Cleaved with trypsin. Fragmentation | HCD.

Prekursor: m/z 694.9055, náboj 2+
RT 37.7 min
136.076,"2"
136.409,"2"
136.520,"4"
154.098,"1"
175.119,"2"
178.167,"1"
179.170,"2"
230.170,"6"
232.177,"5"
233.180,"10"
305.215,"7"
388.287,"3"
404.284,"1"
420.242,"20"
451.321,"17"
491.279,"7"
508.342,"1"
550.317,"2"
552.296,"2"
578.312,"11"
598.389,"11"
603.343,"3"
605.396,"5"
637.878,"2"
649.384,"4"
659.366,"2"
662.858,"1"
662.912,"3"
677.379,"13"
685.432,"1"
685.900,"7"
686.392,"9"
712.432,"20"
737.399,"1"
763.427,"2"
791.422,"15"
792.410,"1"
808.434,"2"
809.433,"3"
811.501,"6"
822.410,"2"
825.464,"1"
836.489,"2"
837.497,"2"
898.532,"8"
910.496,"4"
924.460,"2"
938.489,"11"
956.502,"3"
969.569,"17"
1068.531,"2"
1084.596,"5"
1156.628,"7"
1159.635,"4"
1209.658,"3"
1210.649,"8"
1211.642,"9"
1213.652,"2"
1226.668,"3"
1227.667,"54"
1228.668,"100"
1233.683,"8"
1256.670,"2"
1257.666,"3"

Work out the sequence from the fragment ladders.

For the precursor at m/z 694.9055 in charge state 2+, the neutral mass is 1387.796 Da.

y series | from C-terminus | start H2O + H+ (19.018):
y1 451.321: +432.303 = K(+304.21)
y2 598.389: +147.068 = F
y3 712.432: +114.043 = N
y4 811.501: +99.069 = V
y5 898.532: +87.031 = S
y6 969.569: +71.037 = A
Difference between MH+ and the last y ion: 419.23 = D with the terminal +304.21

b ladder (N-terminus first), start = proton (1.007):
b1 420.242: +419.235 = D with the terminal +304.21
b2 491.279: +71.037 = A
b3 578.312: +87.033 = S
b4 677.379: +99.067 = V
b5 791.422: +114.043 = N
b6 938.489: +147.067 = F
Step from the final b ion to the whole peptide (MH+ - H2O): 432.30 = K(+304.21)

(+304.21)-DASVNFK(+304.21) is the matched peptide, and its calculated mass is 1387.796 Da.

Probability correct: 0.99
Peak assignments:
y3 712.432
b1 420.242
y1 451.321
y6 969.569
b5 791.422
b4 677.379
b6 938.489
y2 598.389
b3 578.312
prec-NH3 2+ 686.392
y5 898.532
prec-H2O 2+ 685.900
tag ion 305.215
b2 491.279
y4 811.501
a6 910.496
a4 649.384
b4-H2O 659.366
a3 550.317
a5 763.427